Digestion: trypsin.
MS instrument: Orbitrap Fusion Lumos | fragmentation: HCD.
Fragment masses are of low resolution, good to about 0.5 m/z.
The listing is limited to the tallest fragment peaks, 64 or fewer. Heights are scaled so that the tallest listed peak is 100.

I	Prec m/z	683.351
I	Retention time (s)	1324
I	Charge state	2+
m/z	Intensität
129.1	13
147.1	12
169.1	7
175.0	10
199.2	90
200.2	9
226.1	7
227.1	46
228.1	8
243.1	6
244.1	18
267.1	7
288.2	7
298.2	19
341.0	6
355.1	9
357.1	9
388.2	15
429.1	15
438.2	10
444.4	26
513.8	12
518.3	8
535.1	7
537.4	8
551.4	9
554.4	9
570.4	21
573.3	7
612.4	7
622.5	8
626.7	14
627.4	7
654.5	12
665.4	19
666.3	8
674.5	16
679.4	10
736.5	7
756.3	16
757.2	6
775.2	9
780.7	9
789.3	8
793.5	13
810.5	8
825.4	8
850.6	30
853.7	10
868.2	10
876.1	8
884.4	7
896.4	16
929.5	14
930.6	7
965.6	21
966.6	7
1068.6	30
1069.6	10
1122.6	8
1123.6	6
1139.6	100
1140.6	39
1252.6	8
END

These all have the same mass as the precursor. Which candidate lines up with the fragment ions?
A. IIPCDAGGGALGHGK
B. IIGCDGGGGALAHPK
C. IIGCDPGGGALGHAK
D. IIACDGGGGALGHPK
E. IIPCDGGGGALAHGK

D; IIACDGGGGALGHPK.

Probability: 0.99
Peaks accounted for: y1-H2O = 129.1 | y1 = 147.1 | a2 = 199.2 | y2-H2O = 226.1 | b2 = 227.1 | y2 = 244.1 | b3 = 298.2 | y4 = 438.2 | y12^2+ = 535.1 | y5 = 551.4 | y13^2+ = 570.4 | b6 = 573.3 | b7-H2O = 612.4 | y6 = 622.5 | y14^2+ = 626.7 | precursor-H2O^2+ = 674.5 | y7 = 679.4 | y8 = 736.5 | y9 = 793.5 | y10 = 850.6 | y11 = 965.6 | y11 isotope = 966.6 | y12 = 1068.6 | y12 isotope = 1069.6 | b13 = 1122.6 | b13 isotope = 1123.6 | y13 = 1139.6 | y13 isotope = 1140.6 | y14 = 1252.6